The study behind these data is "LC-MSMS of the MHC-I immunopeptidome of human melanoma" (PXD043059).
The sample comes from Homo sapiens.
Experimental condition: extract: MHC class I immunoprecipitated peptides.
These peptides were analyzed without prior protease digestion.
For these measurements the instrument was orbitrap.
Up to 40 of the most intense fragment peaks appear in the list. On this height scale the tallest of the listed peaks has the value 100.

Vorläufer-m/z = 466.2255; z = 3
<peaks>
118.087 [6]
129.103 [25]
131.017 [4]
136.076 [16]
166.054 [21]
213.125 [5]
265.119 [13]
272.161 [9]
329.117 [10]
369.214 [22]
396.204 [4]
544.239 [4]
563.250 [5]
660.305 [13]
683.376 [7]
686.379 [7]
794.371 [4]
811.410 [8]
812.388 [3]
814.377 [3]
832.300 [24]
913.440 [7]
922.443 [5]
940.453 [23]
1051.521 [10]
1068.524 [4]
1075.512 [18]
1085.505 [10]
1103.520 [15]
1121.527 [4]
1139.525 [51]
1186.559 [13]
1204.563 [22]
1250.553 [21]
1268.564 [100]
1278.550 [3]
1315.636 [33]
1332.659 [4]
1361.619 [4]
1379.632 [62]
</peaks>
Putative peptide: KEYERFSKYM(+15.99)
P(correct): 99%
Next best: none in contention
Modifications: oxidation on M10 | Calculated monoisotopic mass: 1395.6493 Da | Mass error: +3.8 ppm | Matched intensity: 47% | Stretches of unproven order: Y3-F6
Labelled peaks: 1268.564 -> y(9); 1139.525 -> y(8); 940.453 -> b(7); 1204.563 -> y(9)-CH4SO; 1250.553 -> y(9)-H2O; 166.054 -> y(1); 136.076 -> imm Y; 265.119 -> y(2)-CH4SO; 329.117 -> y(2); 1051.521 -> b(8)-NH3; 922.443 -> b(7)-H2O; 544.239 -> y(4)
Probably co-isolated: M(+15.99)TDKAPPGV [z=2] - 118.087 -> y(1); 272.161 -> y(3); 369.214 -> y(4); 563.250 -> b(5); 660.305 -> b(6); 683.376 -> y(7); 814.377 -> b(8)